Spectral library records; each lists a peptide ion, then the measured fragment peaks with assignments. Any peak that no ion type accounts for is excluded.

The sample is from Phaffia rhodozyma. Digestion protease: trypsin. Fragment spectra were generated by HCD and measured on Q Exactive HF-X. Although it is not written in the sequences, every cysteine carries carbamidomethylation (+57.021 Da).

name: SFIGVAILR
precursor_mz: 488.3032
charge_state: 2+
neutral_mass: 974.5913
mass_to_charge: [120.081, 129.102, 157.098, 158.092, 171.113, 175.119, 199.180, 207.113, 227.175, 228.134, 233.165, 235.108, 261.160, 270.180, 271.176, 288.203, 341.218, 348.191, 384.260, 401.287, 405.213, 472.324, 571.392, 611.387, 628.414, 741.498]
int: [1477, 324, 156, 185, 457, 1154, 335, 9238, 157, 394, 660, 4514, 263, 160, 440, 358, 480, 205, 198, 648, 295, 2700, 1305, 187, 10000, 5532]
ion: ["imm F", "int(GV-CO)", "int(GV)", "y1-NH3", "int(IG)", "y1", "int(IL-CO)", "a2", "int(IL)", "int(GVA)", "int(FI-CO)", "b2", "int(FI)", "int(IGV)", "y2-NH3", "y2", "int(IGVA)", "b3", "y3-NH3", "y3", "b4", "y4", "y5", "y6-NH3", "y6", "y7"]
Posterior probability: 0.99